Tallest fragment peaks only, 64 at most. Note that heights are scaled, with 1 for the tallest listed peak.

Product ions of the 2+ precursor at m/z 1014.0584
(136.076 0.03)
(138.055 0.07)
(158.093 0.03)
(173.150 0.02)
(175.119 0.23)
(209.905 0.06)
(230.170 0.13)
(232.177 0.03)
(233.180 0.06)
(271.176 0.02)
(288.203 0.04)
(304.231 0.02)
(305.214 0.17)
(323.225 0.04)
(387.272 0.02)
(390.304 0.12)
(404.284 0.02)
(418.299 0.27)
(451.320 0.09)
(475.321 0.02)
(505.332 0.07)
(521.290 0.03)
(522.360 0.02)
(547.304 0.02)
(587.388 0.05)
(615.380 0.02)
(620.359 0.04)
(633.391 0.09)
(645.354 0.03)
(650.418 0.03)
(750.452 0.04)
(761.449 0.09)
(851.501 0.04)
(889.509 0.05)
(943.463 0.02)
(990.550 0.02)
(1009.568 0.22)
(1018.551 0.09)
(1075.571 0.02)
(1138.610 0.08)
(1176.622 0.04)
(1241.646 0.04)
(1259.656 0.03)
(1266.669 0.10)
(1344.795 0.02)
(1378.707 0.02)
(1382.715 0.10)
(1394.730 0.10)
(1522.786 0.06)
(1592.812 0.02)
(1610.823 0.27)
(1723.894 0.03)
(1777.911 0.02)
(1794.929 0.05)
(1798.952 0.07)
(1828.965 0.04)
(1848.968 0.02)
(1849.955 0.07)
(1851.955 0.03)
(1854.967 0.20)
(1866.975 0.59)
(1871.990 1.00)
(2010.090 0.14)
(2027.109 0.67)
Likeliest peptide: [TMTpro]-LSQQQEGTTYSLVLR
Assignment confidence: 99%
Close rivals: nothing close
Modified residues: a TMTpro tag on the N-terminus; Mass error: +0.1 ppm; Cleavages seen: 13 of 14; Protein match: Obscurin (OBSCN, Q5VST9); Residues: 6403-6417; Species: Homo sapiens
Assigned peaks:
(136.076 0.03) immonium Y
(138.055 0.07) unassigned
(158.093 0.03) y1-NH3
(173.150 0.02) unassigned
(175.119 0.23) y1
(209.905 0.06) unassigned
(230.170 0.13) unassigned
(232.177 0.03) unassigned
(233.180 0.06) unassigned
(271.176 0.02) y2-NH3
(288.203 0.04) y2
(304.231 0.02) unassigned
(305.214 0.17) intact tag
(323.225 0.04) unassigned
(387.272 0.02) y3
(390.304 0.12) a1
(404.284 0.02) unassigned
(418.299 0.27) b1
(451.320 0.09) unassigned
(475.321 0.02) unassigned
(505.332 0.07) b2
(521.290 0.03) unassigned
(522.360 0.02) unassigned
(547.304 0.02) unassigned
(587.388 0.05) y5
(615.380 0.02) b3-H2O
(620.359 0.04) unassigned
(633.391 0.09) b3
(645.354 0.03) unassigned
(650.418 0.03) unassigned
(750.452 0.04) y6
(761.449 0.09) b4
(851.501 0.04) y7
(889.509 0.05) b5
(943.463 0.02) unassigned
(990.550 0.02) a6
(1009.568 0.22) y9
(1018.551 0.09) b6
(1075.571 0.02) b7
(1138.610 0.08) y10
(1176.622 0.04) b8
(1241.646 0.04) unassigned
(1259.656 0.03) b9-H2O
(1266.669 0.10) y11
(1344.795 0.02) unassigned
(1378.707 0.02) unassigned
(1382.715 0.10) unassigned
(1394.730 0.10) y12
(1522.786 0.06) y13
(1592.812 0.02) unassigned
(1610.823 0.27) unassigned
(1723.894 0.03) unassigned
(1777.911 0.02) unassigned
(1794.929 0.05) unassigned
(1798.952 0.07) unassigned
(1828.965 0.04) unassigned
(1848.968 0.02) unassigned
(1849.955 0.07) unassigned
(1851.955 0.03) unassigned
(1854.967 0.20) unassigned
(1866.975 0.59) unassigned
(1871.990 1.00) unassigned
(2010.090 0.14) unassigned
(2027.109 0.67) p

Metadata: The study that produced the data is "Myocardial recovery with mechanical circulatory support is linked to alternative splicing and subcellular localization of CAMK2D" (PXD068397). The sample is from Homo sapiens. The protein sample was treated with trypsin for digestion. The experiment used Q Exactive HF-X as its mass spectrometer. The software merged each recognised isotope cluster into one peak at charge 1.